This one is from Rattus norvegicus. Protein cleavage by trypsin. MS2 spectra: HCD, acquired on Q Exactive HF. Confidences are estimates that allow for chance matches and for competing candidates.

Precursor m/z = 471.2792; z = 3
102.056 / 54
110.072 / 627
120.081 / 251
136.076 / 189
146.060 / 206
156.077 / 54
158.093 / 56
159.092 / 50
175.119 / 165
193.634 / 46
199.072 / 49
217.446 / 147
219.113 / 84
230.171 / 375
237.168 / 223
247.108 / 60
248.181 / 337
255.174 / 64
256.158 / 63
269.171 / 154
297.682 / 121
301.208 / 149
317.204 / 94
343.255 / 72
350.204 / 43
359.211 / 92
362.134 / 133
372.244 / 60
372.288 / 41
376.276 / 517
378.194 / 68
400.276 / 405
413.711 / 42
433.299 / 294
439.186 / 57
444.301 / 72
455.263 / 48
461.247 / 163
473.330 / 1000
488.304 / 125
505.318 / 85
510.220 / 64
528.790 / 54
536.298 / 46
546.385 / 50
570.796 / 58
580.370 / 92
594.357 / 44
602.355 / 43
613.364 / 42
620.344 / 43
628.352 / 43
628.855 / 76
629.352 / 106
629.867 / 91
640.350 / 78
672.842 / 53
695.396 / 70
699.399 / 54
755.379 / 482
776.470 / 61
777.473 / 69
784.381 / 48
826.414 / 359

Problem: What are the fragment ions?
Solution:
376.276 → y1
473.330 → y2
237.168 → y2++
317.204 → b1
640.350 → b4
755.379 → b5
826.414 → b6
439.186 → int PPED
510.220 → int PPEDA
102.056 → imm E
230.171 → intact tag

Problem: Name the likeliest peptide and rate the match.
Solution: (+229.16)-SPPEDAIPK(+229.16) [0.99]

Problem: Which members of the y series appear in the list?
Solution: y1 and y2.

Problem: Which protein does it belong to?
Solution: Regulator of chromosome condensation 1 (Rcc1, A0A8I5ZU07), residues 56 to 64.

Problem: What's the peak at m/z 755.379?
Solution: What appears at m/z 755.379 is b5, namely the first 5 residues (SPPED), charge 1+.

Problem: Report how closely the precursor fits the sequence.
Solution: The error is +2.4 ppm relative to the theoretical m/z of 471.2781.